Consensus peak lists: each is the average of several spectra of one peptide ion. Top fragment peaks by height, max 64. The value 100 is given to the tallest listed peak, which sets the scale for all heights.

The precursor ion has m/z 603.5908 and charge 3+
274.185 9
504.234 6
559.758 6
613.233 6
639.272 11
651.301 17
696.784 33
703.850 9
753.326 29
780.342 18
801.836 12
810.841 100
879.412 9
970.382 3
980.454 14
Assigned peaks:
274.185 y2 +VR
504.234 y4 +DD
651.301 y5 +F
780.342 y6 +E
879.412 y7 +V
980.454 y8 +T
639.272 y10^2 +C[Carbamidomethyl]H
696.784 y11^2 +D
753.326 y12^2 +I
810.841 y13^2 +D
801.836 y13-18^2
Interpretation: GMDIDC[Carbamidomethyl]HTVEFDDVR
Probability correct: 0.99
Lower-ranked matches: nothing close
Modifications: carbamidomethylation on C6
Formula: C74H113N21O28S2
Matched intensity: 91%
Order not fixed by the main ion series: G1-M2, C6-H7, V14-R15

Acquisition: Sampled organism(s): Zea mays. Fragmentation | CID.